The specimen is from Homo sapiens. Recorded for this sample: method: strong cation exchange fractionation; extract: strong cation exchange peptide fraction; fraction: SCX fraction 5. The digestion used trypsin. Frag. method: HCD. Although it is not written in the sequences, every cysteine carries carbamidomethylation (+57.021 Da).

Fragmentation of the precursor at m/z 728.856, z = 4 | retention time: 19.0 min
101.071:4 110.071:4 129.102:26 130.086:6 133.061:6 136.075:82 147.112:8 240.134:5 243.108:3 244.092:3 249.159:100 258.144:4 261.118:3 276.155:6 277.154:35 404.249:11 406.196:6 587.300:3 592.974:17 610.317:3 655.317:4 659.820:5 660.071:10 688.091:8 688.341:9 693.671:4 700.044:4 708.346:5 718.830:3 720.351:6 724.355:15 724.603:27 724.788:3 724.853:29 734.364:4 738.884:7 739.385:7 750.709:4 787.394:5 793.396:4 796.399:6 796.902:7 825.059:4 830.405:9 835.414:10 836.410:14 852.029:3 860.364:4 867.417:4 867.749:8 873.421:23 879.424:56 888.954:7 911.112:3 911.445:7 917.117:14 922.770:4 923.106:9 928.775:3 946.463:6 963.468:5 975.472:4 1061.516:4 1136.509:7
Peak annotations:
101.071	immonium Q
129.102	y(1)-H2O
130.086	y(1)-NH3
136.075	immonium Y
147.112	y(1)
249.159	a(2)
258.144	y(2)-H2O
276.155	y(2)
277.154	b(2)
404.249	y(3)
406.196	b(3)
592.974	y(15)^3
610.317	y(10)^2
659.820	y(22)^4
660.071	y(22)^4+i
688.091	y(23)^4
688.341	y(23)^4+i
718.830	b(12)^2
724.355	prec-H2O^4
724.603	prec-NH3^4
724.853	prec-NH3^4+i
734.364	y(6)
738.884	y(12)^2
739.385	y(12)^2+i
750.709	y(19)^3
787.394	y(13)-H2O^2
793.396	y(20)^3
796.399	y(13)^2
796.902	y(13)^2+i
835.414	y(7)
836.410	y(21)^3
879.424	y(22)^3
888.954	y(15)^2
917.117	y(23)^3
922.770	b(23)^3
923.106	b(23)^3+i
946.463	y(16)^2
963.468	y(8)
975.472	b(16)^2
1061.516	y(18)^2
1136.509	b(9)
Match: YLEEQKTEN(+0.98)GKDKEQKQTNTDKEK 0.99
Calculated mass: 2911.4047 Da; Explained intensity: 83%; Protein match: Thyroid hormone receptor-associated protein 3 (THRAP3, Q9Y2W1); Organism: Homo sapiens; Observed mass: 2911.395 Da; Residues whose order the peaks leave open: T7-E8, G10-K11, K13-E14, Q15-K16, N19-D21